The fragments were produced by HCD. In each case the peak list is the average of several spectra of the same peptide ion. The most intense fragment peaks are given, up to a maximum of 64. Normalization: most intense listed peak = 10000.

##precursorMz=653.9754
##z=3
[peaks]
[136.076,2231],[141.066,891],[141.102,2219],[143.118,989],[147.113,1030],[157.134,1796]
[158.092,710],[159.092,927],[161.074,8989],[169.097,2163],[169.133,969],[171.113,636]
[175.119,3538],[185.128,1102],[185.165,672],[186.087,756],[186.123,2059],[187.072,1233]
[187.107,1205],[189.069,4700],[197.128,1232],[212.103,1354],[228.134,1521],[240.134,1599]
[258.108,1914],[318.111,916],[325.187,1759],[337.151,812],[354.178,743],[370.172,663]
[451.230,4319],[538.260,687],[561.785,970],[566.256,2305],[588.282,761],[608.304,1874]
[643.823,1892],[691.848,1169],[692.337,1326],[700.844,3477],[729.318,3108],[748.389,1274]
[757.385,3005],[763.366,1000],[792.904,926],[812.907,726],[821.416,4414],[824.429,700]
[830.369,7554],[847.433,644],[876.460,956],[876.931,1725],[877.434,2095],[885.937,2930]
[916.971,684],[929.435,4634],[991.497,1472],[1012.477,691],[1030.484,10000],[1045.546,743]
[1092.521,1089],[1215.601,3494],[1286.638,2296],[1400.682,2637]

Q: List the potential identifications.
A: GMEGAINAK(+58.01)TVTYDFER [99%]

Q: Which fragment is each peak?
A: 175.12 is y1 +R | 451.23 is y3 +FE | 566.26 is y4 +D | 729.32 is y5 +Y | 830.37 is y6 +T | 929.44 is y7 +V | 1030.48 is y8 +T | 189.07 is b2 +GM | 318.11 is b3 +E | 158.09 is y1-NH3 | 1012.48 is y8-H2O | 692.34 is y11-H2O^2 | 812.91 is y14-H2O^2 | 161.07 is a2 | 157.13 is int. AI-CO | 185.13 is int. AI | 186.09 is int. NA | 187.07 is int. EG | 228.13 is int. IN | 258.11 is int. EGA | 136.08 is immonium Y

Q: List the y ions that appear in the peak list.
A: y1, y3, y4, y5, y6, y7 and y8.

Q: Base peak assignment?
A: Ion y8 is the peak at m/z 1030.484: the last 8 residues (TVTYDFER), charge 1+.